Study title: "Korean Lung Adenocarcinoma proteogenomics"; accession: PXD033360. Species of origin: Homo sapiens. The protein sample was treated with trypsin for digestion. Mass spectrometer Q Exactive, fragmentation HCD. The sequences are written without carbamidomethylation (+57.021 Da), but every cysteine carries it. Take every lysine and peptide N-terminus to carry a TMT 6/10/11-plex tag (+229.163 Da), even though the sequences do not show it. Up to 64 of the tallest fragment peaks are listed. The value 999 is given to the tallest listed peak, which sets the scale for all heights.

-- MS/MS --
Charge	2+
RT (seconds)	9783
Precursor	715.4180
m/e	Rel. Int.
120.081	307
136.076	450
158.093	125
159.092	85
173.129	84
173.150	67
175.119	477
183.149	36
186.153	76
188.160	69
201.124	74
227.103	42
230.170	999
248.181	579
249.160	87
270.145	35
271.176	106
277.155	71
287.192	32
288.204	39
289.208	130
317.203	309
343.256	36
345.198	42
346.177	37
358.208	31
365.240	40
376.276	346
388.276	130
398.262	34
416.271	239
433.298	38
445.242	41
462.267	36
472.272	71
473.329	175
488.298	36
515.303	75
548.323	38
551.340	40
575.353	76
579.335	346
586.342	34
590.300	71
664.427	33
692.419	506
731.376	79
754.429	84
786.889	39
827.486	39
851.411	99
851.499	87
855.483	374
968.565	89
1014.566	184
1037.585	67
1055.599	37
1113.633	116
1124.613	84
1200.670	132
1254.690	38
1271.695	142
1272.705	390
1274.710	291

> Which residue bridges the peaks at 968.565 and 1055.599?
The spacing comes out at 87.034. That corresponds to serine (S), residue mass 87.032.

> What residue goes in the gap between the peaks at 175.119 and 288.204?
It works out to 113.085, which fits leucine or isoleucine (L/I) (residue mass 113.084).

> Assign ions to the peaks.
175.119 is y1 +R | 288.204 is y2 +L | 462.267 is y4 +SS | 575.353 is y5 +L | 851.499 is y7 +LY | 1014.566 is y8 +Y | 1113.633 is y9 +V | 317.203 is b1 +S | 416.271 is b2 +V | 579.335 is b3 +Y | 692.419 is b4 +L | 855.483 is b5 +Y | 968.565 is b6 +L | 1055.599 is b7 +S | 158.093 is y1-NH3 | 271.176 is y2-NH3 | 358.208 is y3-NH3 | 445.242 is y4-NH3 | 398.262 is b2-H2O | 1037.585 is b7-H2O | 1124.613 is b8-H2O | 289.208 is a1 | 388.276 is a2 | 551.340 is a3 | 664.427 is a4 | 827.486 is a5 | 173.129 is internal LS-CO | 201.124 is internal LS | 249.160 is internal YL-CO | 277.155 is internal YL | 136.076 is imm. Y | 230.170 is cleaved tag

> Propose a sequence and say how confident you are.
SVYLYLSSLR (confidence 0.99)

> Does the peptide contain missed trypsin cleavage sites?
None.

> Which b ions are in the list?
b1, b2, b3, b4, b5, b6 and b7.